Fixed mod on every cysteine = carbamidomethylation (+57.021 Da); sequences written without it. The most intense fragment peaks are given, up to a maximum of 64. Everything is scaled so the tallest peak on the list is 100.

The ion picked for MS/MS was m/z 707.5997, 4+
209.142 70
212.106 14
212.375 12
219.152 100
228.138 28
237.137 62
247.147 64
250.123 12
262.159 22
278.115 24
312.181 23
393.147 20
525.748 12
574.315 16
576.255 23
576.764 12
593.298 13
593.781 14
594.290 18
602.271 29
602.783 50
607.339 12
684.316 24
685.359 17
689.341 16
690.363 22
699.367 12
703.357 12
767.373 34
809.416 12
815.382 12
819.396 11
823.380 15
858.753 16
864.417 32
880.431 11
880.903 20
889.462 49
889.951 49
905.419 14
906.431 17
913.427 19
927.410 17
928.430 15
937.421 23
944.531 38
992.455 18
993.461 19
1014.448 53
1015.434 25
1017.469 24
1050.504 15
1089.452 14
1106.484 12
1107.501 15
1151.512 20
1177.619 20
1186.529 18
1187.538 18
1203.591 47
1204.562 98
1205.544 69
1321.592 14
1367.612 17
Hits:
* HVFEQASNHPFLVGLHSCFQTESR: 90%
Modified residues: only the fixed ones | Molecular formula: C125H183N37O37S | Precursor mass error: +14.2 ppm | Explained intensity: 29% | Bonds covered: 10 of 23 | Protein's organism: Homo sapiens | Neutral mass: 2826.370 Da | Order not shown by the fragments: H1-V2, E4-N8, P10-V13, G14-L15, F19-E22, S23-R24
Labelled peaks: 209.142 [a2], 237.137 [b2], 262.159 [y2], 525.748 [b9++], 576.255 [y9++], 593.298 [y15+++], 767.373 [y6], 815.382 [y21+++], 864.417 [y22+++], 880.431 [y15-H2O++], 889.462 [y15++], 913.427 [b8], 927.410 [y7], 1014.448 [y8], 1050.504 [b9], 1151.512 [y9], 1321.592 [y11]
Likely interfering peptide: FVINYDYPNSSEDYVHR [z=3] - 247.147 [b2], 312.181 [y2], 574.315 [y4], 689.341 [y5], 905.419 [y7], 992.455 [y8]

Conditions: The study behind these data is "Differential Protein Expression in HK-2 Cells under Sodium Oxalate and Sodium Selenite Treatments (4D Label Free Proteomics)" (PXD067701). Organism of origin: Homo sapiens. The sample: strain: HK-2; material: cells. The enzyme used for digestion was trypsin. MS instrument: Q Exactive | fragmentation: HCD.